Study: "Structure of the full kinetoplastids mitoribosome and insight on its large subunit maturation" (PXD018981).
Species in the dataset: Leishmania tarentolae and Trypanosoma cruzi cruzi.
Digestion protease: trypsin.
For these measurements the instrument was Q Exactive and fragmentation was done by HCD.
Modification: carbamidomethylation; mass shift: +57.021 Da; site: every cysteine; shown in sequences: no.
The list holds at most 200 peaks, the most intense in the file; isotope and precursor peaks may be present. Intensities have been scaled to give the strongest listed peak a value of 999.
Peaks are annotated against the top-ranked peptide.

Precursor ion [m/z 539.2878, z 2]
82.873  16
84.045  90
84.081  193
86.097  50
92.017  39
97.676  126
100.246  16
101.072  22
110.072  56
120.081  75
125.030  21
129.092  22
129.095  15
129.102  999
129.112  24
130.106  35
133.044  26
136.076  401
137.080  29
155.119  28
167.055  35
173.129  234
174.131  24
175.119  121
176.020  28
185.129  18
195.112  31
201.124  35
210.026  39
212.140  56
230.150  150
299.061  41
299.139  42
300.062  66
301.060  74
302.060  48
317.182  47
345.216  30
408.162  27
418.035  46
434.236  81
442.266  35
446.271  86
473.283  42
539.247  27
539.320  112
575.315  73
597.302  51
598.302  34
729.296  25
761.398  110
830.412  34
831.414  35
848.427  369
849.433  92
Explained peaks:
175.119 → y1
446.271 → y4
575.315 → y5
761.398 → y6
848.427 → y7
230.150 → b2
317.182 → b3
830.412 → y7-18
212.140 → b2-18
84.045 → E-18 immonium
84.081 → K-17 immonium
129.112 → R immonium
831.414 → y7-18 iso1
849.433 → y7 iso1
Proposed sequence: TKSWETAVR, 99%
Calculated mass: 1076.5615 Da; Share of listed intensity explained: 32%; Cleavages seen: 5 of 8; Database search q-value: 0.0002; Protein: Uncharacterized protein (LtaPh_3663500, A0A640KWH9); Observed mass: 1076.561 Da; Stretches of unproven order: T1-K2, T6-V8